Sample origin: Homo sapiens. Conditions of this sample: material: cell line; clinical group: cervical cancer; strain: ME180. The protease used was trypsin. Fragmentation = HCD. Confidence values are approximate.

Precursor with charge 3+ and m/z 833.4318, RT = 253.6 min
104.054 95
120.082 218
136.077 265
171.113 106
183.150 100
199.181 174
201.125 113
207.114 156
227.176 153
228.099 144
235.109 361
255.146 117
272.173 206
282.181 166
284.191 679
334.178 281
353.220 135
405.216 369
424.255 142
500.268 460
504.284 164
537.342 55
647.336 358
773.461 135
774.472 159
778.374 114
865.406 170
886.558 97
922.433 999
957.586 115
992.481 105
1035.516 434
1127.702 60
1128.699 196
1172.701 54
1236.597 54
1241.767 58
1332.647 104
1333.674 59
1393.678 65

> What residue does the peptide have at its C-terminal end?
R, arginine.

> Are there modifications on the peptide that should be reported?
Yes, namely carbamidomethylation on C9.

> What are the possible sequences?
YAVAVGSLC[Carbamidomethyl]ALSASLLGSMFPMPR
Confidence in the match: 0.99

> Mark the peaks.
104.054 is imm. M, 120.082 is imm. F, 136.077 is imm. Y, 171.113 is int. AV, 199.181 is int. LL-CO, 201.125 is int. SL, 207.114 is a2, 227.176 is int. LL, 235.109 is b2, 255.146 is y2-NH3, 272.173 is y2, 334.178 is b3, 405.216 is b4, 500.268 is y4, 504.284 is b5, 647.336 is y5, 778.374 is y6, 865.406 is y7, 922.433 is y8, 1035.516 is y9

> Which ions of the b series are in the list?
b2, b3, b4 and b5.

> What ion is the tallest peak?
Peak m/z 922.433 -> y8: the last 8 residues (GSMFPMPR), charge 1+.